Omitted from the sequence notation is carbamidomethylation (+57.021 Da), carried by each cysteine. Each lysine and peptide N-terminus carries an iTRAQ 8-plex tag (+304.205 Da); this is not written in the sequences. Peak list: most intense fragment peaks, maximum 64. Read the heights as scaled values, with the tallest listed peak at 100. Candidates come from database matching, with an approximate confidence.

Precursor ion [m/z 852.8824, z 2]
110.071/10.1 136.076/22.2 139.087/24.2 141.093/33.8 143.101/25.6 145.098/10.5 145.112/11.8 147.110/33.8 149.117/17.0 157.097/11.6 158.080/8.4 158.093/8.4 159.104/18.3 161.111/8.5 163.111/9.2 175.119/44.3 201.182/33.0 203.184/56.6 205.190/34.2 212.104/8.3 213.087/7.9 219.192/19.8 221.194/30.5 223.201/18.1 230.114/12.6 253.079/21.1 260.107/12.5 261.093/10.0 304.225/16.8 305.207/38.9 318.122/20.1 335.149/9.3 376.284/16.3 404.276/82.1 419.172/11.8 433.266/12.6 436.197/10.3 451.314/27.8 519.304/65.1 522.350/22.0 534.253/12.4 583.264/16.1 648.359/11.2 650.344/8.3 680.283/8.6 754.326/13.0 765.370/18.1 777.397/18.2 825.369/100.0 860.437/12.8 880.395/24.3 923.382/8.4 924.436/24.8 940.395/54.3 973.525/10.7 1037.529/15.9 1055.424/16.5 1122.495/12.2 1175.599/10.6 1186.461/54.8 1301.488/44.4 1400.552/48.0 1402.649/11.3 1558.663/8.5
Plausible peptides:
1) VDMN[Deamidated]DAGNFTCR | 99%
Modifications: deamidation on N4; Share of listed intensity explained: 44%; Backbone bonds with an ion: 10 of 11; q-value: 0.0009; Order not fixed by the main ion series: G7-N8
Labelled peaks:
* 158.093 = y_1-NH3
* 175.119 = y_1
* 318.122 = y_2-NH3
* 335.149 = y_2
* 376.284 = a_1
* 404.276 = b_1
* 419.172 = y_3-NH3
* 436.197 = y_3
* 519.304 = b_2
* 583.264 = y_4
* 650.344 = b_3
* 680.283 = y_5-NH3
* 754.326 = y_6
* 765.370 = b_4
* 825.369 = y_7
* 880.395 = b_5
* 923.382 = y_8-NH3
* 940.395 = y_8
* 1055.424 = y_9
* 1122.495 = b_8
* 1186.461 = y_10
* 1301.488 = y_11

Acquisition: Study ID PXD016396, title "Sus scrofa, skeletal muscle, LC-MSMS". Sample species: Sus scrofa domesticus. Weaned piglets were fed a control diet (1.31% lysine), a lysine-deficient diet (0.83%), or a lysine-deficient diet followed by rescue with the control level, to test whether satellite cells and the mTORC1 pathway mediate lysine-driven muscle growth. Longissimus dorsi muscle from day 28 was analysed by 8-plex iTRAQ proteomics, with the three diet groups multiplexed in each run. Conditions of this sample: run type: fraction series; strain: Duroc x Landrace x Large White crossbred; material: longissimus dorsi skeletal muscle; multiplexed diets: control (1.31% lysine), lysine deficiency (0.83% lysine), lysine rescue, pooled reference; fraction: 8. Protein cleavage by trypsin. Fragmentation by HCD; spectra measured on Orbitrap Fusion.